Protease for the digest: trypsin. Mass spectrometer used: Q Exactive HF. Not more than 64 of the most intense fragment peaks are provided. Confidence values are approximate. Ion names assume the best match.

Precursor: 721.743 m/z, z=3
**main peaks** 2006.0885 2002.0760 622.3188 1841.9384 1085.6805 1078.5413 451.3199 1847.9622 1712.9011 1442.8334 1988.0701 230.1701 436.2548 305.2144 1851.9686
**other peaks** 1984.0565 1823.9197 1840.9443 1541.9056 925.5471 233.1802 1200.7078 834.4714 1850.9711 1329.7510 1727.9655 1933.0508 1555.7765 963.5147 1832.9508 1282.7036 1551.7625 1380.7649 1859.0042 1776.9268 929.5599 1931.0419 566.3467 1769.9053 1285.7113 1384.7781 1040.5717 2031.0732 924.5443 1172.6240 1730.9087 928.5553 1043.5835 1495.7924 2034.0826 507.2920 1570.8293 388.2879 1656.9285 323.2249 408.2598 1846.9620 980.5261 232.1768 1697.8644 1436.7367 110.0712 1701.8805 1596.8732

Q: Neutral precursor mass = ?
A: 2162.207 Da, which is the difference m/z − 1.00728 multiplied by 3.

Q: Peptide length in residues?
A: It contains 11 residues.

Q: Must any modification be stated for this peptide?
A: Yes. Modification list: a TMTpro tag on the N-terminus, a TMTpro tag on K9 and a TMTpro tag on K11.

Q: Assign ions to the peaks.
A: 622.3188 is b3, 1085.6805 is y4, 1078.5413 is b7, 451.3199 is y1, 1712.9011 is b10, 1442.8334 is y7, 436.2548 is b1, 305.2144 is cleaved tag, 1541.9056 is y8, 1200.7078 is y5, 834.4714 is b5, 1329.7510 is y6, 1727.9655 is y10, 963.5147 is b6, 566.3467 is y2, 507.2920 is b2, 1656.9285 is y9, 408.2598 is a1

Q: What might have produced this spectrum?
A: [TMTpro]-MADVLEDSK[TMTpro]DK[TMTpro] (confidence 0.99)

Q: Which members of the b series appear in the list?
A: b1, b2, b3, b5, b6, b7 and b10.

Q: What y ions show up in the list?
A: y1, y2, y4, y5, y6, y7, y8, y9 and y10.